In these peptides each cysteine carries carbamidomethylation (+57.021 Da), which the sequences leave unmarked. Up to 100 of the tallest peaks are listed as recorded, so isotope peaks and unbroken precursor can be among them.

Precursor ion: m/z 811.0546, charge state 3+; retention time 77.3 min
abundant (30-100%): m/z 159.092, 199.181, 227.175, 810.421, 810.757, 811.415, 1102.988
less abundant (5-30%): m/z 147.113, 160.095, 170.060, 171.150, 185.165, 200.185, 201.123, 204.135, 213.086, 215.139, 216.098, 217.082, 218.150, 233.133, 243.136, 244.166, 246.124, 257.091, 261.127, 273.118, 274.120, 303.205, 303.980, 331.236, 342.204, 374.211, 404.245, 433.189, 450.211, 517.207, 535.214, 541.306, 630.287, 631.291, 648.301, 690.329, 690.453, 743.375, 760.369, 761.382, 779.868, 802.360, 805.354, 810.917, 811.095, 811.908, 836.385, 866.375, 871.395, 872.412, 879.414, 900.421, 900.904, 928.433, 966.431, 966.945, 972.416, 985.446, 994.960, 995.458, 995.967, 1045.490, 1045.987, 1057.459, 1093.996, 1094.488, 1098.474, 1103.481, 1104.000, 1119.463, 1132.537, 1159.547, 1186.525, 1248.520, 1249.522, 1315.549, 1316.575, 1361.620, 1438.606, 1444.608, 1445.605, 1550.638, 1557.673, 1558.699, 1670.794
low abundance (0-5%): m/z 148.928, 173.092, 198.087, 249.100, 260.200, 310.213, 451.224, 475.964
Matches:
#1 IIDTGGGFILEEEEEEEHTVGK (0.99)
Molecular formula: C105H163N25O41
Monoisotopic mass: 2430.1438 Da
Precursor error: -0.8 ppm
Matched intensity: 41%
Observed mass: 2430.142 Da
Fragment annotation: 147.113 [y1], 198.087 [internal-TGG-H2O], 199.181 [a2], 200.185 [a2 13C], 201.123 [internal-TV], 204.135 [y2], 215.139 [internal-LE-CO], 216.098 [internal-TGG], 217.082 [internal-DT], 227.175 [b2], 243.136 [internal-LE], 273.118 [internal-TGGG], 303.205 [y3], 342.204 [b3], 404.245 [y4], 541.306 [y5], 743.375 [b8-H2O], 761.382 [b8], 900.421 [y15-H2O^2], 900.904 [y15-NH3^2], 928.433 [y8], 966.431 [y17^2], 994.960 [y18^2], 995.458 [y18^2 13C], 995.967 [y18^2 13C2], 1045.490 [y19^2], 1045.987 [y19^2 13C], 1057.459 [y9], 1093.996 [y20-H2O^2], 1102.988 [y20^2], 1103.481 [y20^2 13C], 1159.547 [y21^2], 1186.525 [y10], 1315.549 [y11], 1444.608 [y12], 1445.605 [y12 13C], 1557.673 [y13], 1670.794 [y14]

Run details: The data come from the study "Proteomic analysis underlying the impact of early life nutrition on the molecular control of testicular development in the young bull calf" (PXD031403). The biological material was derived from Bos taurus. Sample conditions: material: testes parenchyma. Enzyme used for proteolysis: trypsin. The instrument in this experiment was Q Exactive; ions were fragmented by HCD.